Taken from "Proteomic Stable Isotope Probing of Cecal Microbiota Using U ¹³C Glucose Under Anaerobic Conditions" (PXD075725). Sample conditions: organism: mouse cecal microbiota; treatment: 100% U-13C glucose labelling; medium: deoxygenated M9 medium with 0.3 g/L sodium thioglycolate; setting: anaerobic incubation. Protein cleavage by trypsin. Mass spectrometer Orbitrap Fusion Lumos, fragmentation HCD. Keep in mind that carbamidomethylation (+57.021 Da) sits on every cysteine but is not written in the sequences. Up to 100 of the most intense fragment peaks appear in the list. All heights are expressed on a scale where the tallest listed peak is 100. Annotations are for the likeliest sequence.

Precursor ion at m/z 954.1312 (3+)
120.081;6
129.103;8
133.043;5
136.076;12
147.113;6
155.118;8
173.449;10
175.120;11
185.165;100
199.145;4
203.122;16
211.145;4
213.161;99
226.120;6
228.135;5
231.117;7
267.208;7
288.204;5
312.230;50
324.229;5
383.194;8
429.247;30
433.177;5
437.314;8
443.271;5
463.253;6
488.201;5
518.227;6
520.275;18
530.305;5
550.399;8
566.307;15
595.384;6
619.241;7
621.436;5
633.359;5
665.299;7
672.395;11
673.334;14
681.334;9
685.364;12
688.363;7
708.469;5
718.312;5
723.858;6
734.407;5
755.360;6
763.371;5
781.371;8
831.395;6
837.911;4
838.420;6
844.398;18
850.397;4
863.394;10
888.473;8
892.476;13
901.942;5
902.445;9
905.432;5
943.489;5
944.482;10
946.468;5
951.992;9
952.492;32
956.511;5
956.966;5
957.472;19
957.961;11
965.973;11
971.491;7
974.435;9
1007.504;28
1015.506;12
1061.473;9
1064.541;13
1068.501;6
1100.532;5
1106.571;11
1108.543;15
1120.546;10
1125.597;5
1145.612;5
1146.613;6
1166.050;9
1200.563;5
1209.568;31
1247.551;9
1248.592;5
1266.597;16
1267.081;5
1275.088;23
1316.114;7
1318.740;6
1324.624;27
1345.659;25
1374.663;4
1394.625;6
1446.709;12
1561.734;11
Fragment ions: 129.103 (y1-H2O+), 136.076 (imm(Y)), 147.113 (y1+), 185.165 (a2+), 199.145 (internal VV), 203.122 (internal VM-CO), 213.161 (b2+), 226.120 (internal PQ), 228.135 (internal VQ), 231.117 (internal VM), 312.230 (b3+), 429.247 (y4+), 433.177 (internal VMSD), 443.271 (b4+), 530.305 (b5+), 566.307 (y5+), 673.334 (y11++), 681.334 (y6+), 723.858 (y12++), 781.371 (y13++), 831.395 (b8+), 837.911 (y14++), 838.420 (y14++ M+1), 844.398 (y7+), 850.397 (y22+++), 901.942 (y15++), 902.445 (y15++ M+1), 956.966 (y16-H2O++), 965.973 (y16++), 1015.506 (y17++), 1108.543 (y19++), 1120.546 (y9+), 1166.050 (y20++), 1200.563 (y21-H2O++), 1209.568 (y21++), 1275.088 (y22++), 1316.114 (y23-NH3++), 1324.624 (y23++), 1345.659 (y11+), 1446.709 (y12+), 1561.734 (y13+)
Putative IDs:
* IVVMSDGEVQQIDTPQYLYDHPANK (confidence 99%)
Elemental formula: C126H194N32O42S
Calculated mass: 2859.3749 Da
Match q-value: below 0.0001
Measured neutral mass: 2859.372 Da